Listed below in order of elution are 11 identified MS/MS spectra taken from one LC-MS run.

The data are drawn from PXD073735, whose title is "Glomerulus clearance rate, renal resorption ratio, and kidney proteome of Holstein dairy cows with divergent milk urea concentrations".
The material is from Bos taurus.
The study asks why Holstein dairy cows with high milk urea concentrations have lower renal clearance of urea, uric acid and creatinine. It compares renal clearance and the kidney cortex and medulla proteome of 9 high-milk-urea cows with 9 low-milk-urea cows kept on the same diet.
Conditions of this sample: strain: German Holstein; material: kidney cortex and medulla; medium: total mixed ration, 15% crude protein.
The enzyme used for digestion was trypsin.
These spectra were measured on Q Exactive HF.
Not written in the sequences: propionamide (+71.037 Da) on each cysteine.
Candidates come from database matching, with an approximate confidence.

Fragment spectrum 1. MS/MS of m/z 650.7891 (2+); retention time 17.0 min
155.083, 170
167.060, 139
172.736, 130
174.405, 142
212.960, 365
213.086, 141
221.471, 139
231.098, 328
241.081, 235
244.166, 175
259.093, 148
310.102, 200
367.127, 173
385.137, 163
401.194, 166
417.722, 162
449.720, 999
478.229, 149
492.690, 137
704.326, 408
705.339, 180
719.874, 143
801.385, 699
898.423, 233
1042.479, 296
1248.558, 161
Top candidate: EESGPPPESM(+15.99)PK
Probability correct: 99%
Residues whose order the peaks leave open: S3-G4, P7-E8, S9-M10, P11-K12
Peak identities: 155.083 internal GP | 231.098 a2 | 241.081 b2-H2O | 244.166 y2 | 259.093 b2 | 385.137 b4-H2O | 401.194 y7^2 | 417.722 y8-CH4SO^2 | 449.720 y8^2 | 478.229 y4 | 704.326 y6 | 801.385 y7 | 898.423 y8 | 1042.479 y10

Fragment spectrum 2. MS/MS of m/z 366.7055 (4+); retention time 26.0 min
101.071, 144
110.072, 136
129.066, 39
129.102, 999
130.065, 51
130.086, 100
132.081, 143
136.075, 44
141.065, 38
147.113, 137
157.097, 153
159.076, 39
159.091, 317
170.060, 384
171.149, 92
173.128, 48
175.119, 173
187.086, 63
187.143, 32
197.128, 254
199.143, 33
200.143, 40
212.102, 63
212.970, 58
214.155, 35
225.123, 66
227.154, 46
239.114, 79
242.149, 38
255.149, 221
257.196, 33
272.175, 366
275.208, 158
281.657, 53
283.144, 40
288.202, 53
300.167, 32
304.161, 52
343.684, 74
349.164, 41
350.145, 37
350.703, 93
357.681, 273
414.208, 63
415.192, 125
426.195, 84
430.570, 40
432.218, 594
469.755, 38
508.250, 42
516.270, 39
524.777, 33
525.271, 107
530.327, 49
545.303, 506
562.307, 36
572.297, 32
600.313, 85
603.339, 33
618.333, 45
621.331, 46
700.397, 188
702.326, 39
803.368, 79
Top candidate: GVQLQTHPNVDKK
Probability correct: 99%
Residues whose order the peaks leave open: G1-V2, Q3-Q5, T6-H7, N9-D11
Peak identities: 101.071 imm(Q) | 110.072 imm(H) | 129.102 a2 | 130.086 y1-NH3 | 147.113 y1 | 157.097 b2 | 257.196 y2-H2O | 275.208 y2 | 349.164 internal HPN | 350.703 y6^2 | 426.195 internal PNVD | 469.755 y8^2 | 524.777 y9-H2O^2 | 525.271 y9-NH3^2 | 603.339 y5 | 700.397 y6

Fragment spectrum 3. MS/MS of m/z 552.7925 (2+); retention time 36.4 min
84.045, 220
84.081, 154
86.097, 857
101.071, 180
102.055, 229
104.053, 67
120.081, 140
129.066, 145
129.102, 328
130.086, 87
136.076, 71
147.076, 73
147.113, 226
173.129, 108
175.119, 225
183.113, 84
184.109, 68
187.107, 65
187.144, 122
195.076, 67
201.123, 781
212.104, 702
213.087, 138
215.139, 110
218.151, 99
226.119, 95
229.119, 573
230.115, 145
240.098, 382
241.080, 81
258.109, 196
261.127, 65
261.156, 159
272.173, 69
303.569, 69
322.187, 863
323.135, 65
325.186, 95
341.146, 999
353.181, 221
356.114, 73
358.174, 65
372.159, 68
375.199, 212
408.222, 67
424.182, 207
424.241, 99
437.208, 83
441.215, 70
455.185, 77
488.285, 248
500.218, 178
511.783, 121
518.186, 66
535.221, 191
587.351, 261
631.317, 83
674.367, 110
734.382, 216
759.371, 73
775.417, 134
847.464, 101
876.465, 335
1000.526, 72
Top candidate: EQIM(+15.99)VLNNK
Probability correct: 90%
Residues whose order the peaks leave open: E1-Q2
Peak identities: 84.045 imm(E-H2O) | 84.081 imm(K-NH3) | 86.097 imm(L/I) | 101.071 imm(Q) | 102.055 a1 | 104.053 imm(M) | 129.102 y1-H2O | 130.086 y1-NH3 | 147.113 y1 | 230.115 a2 | 240.098 b2-H2O | 241.080 b2-NH3 | 258.109 b2 | 261.156 y2 | 353.181 b3-H2O | 358.174 y3-NH3 | 375.199 y3 | 424.241 y7^2 | 488.285 y4 | 500.218 b4-H2O | 587.351 y5 | 734.382 y6 | 847.464 y7

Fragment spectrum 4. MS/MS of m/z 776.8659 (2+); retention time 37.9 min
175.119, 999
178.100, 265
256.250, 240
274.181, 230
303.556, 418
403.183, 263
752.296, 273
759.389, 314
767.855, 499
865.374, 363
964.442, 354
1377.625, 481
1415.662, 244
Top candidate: VSDTSVVLSM(+15.99)DNNR
Probability correct: 90%
Residues whose order the peaks leave open: V1-T4, S5-V6, S9-N13
Peak identities: 175.119 y1 | 403.183 b4 | 752.296 y6 | 767.855 prec-H2O^2 | 865.374 y7 | 964.442 y8

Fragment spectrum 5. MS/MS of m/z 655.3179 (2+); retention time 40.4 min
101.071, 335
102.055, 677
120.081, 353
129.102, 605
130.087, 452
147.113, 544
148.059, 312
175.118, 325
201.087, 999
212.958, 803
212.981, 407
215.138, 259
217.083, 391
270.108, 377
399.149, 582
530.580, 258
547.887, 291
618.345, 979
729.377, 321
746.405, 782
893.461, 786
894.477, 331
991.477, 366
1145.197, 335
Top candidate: ESAEFQTQLEK
Probability correct: 98%
Residues whose order the peaks leave open: E1-S2, A3-F5, T7-E10
Peak identities: 101.071 imm(Q) | 102.055 a1 | 120.081 imm(F) | 129.102 y1-H2O | 130.087 y1-NH3 | 147.113 y1 | 201.087 internal AE | 217.083 b2 | 270.108 b3-H2O | 399.149 b4-H2O | 618.345 y5 | 729.377 y6-NH3 | 746.405 y6

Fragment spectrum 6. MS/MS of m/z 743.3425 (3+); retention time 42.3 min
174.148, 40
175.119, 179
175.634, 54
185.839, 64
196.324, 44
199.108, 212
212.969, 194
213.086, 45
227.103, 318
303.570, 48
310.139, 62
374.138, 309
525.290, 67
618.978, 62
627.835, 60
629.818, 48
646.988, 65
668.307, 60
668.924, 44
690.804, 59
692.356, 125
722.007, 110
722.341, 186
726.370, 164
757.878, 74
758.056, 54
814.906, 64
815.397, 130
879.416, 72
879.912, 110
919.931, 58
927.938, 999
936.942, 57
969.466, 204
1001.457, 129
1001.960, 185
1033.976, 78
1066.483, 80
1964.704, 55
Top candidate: PEM(+15.99)PENMEQEEVNIPNRR
Probability correct: 90%
Residues whose order the peaks leave open: P1-E2, Q9-R17
Peak identities: 175.119 y1 | 199.108 a2 | 227.103 b2 | 310.139 b3-CH4SO | 374.138 b3 | 525.290 y4-NH3 | 627.835 y10^2 | 692.356 y11^2 | 722.007 prec-CH4SO^3 | 722.341 prec-CH4SO^3 isotope | 757.878 y12^2 | 814.906 y13^2 | 879.416 y14^2 | 879.912 y14^2 isotope | 927.938 y15^2 | 969.466 y16-CH4SO^2 | 1001.457 y16^2 | 1001.960 y16^2 isotope

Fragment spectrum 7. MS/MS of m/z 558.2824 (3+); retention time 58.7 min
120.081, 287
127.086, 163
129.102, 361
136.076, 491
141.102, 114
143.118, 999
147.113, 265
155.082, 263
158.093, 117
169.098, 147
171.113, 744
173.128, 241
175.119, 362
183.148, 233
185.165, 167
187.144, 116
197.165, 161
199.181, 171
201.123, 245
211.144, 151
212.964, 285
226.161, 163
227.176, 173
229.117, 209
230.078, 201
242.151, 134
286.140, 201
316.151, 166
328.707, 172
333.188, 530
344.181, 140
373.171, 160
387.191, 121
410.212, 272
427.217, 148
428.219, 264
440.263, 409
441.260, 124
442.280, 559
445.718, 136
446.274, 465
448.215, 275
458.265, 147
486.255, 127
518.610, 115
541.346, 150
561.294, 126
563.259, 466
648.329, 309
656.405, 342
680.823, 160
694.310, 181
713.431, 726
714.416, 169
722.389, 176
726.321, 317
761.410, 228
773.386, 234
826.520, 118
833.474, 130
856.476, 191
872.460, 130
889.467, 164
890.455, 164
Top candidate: NDSPCGTTIGPILASR
Probability correct: 90%
Residues whose order the peaks leave open: N1-D2, S3-T8, P11-I12, A14-S15
Peak identities: 158.093 y1-NH3 | 175.119 y1 | 230.078 b2 | 328.707 y6^2 | 333.188 y3 | 446.274 y4 | 541.346 y5-H2O | 656.405 y6 | 713.431 y7 | 722.389 y14^2 | 826.520 y8

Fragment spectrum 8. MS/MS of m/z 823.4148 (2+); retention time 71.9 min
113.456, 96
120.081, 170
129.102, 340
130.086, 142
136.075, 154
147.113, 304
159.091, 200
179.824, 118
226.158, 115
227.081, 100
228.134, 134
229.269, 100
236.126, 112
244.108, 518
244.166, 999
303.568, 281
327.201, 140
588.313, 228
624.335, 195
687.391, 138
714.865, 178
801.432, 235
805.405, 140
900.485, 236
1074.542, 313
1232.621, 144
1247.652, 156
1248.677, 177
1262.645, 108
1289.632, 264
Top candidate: WGLGGTCVNVGCIPK
Probability correct: 99%
Residues whose order the peaks leave open: W1-G2, G5-T6, G11-I13
Peak identities: 129.102 y1-H2O | 130.086 y1-NH3 | 147.113 y1 | 159.091 imm(W) | 228.134 internal GLG | 244.108 b2 | 244.166 y2 | 588.313 y5 | 687.391 y6 | 801.432 y7 | 900.485 y8 | 1074.542 y9 | 1232.621 y11 | 1289.632 y12

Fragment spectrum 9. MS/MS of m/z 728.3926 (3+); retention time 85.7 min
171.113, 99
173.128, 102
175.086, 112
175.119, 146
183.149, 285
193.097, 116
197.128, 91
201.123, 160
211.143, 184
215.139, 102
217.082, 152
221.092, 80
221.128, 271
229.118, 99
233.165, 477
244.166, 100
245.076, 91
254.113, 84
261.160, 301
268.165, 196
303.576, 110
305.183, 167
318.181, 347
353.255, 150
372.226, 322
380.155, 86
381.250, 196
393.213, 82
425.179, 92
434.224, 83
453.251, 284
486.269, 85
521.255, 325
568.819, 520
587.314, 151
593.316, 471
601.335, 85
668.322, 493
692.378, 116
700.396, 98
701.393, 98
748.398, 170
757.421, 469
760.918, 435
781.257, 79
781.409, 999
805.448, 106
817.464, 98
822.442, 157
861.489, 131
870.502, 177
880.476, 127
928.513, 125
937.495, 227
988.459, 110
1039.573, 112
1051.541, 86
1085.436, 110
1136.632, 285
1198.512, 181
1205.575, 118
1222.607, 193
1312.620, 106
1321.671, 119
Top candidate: LSGYELPSSLPPHLVPPSHR
Probability correct: 90%
Residues whose order the peaks leave open: L1-S2, G3-E5, P7-L10, P12-L14, P16-H19
Peak identities: 173.128 a2 | 175.119 y1 | 201.123 b2 | 568.819 y10^2 | 593.316 y5 | 692.378 y6 | 760.918 y14^2 | 817.464 y15^2 | 1039.573 y9 | 1136.632 y10
Likely co-fragmented peptide: IFGYPIGIVGNNGVLFSESAK [z=3] - 261.160 b2 | 305.183 y3 | 318.181 b3 | 434.224 y4 | 521.255 y5 | 668.322 y6 | 748.398 b7 | 781.409 y7 | 861.489 b8 | 880.476 y8 | 937.495 y9 | 1051.541 y10 | 1222.607 y12 | 1321.671 y13

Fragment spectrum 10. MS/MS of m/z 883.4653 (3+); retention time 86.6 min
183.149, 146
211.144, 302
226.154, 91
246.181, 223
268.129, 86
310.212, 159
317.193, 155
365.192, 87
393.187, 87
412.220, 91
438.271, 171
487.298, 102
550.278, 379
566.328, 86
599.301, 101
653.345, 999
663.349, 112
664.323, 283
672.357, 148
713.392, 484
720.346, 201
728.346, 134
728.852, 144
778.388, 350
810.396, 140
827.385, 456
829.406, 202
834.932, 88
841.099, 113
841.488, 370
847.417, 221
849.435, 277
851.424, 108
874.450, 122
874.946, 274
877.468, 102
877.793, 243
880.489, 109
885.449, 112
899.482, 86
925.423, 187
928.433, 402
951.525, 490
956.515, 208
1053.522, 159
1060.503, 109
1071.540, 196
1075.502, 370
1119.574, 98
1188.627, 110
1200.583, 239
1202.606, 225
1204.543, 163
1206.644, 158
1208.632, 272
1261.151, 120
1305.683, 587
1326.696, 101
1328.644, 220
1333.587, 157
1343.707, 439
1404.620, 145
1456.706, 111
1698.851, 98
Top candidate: KPADLQNLAPGTHPPFITFNNEVK
Probability correct: 90%
Residues whose order the peaks leave open: K1-P2, A3-D4, L5-L8, P10-T12, P15-I17, T18-E22, V23-K24
Peak identities: 226.154 b2 | 246.181 y2 | 393.187 internal PGTH | 412.220 b4 | 653.345 y11^2 | 663.349 b13-H2O^2 | 672.357 b13^2 | 849.435 y15^2 | 851.424 y7 | 877.468 prec-H2O^3 | 877.793 prec-NH3^3 | 880.489 b8 | 899.482 b17^2 | 951.525 b9 | 1188.627 b12-H2O | 1206.644 b12 | 1208.632 y10 | 1305.683 y11 | 1343.707 b13

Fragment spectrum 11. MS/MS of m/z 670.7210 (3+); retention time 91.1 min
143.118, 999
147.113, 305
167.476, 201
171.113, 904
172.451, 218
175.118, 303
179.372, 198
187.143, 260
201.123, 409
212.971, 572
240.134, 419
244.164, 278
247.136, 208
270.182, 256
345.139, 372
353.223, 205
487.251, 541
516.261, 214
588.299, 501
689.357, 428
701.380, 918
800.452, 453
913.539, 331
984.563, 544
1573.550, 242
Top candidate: GIVSLSDILQALVLTGGEKP
Probability correct: 90%
Residues whose order the peaks leave open: G1-I2, S4-Q10, G16-E18, K19-P20
Peak identities: 143.118 a2 | 171.113 b2 | 201.123 internal SL | 244.164 y2 | 270.182 b3 | 345.139 internal TGGE | 487.251 y5 | 588.299 y6 | 701.380 y7 | 800.452 y8 | 913.539 y9 | 984.563 y10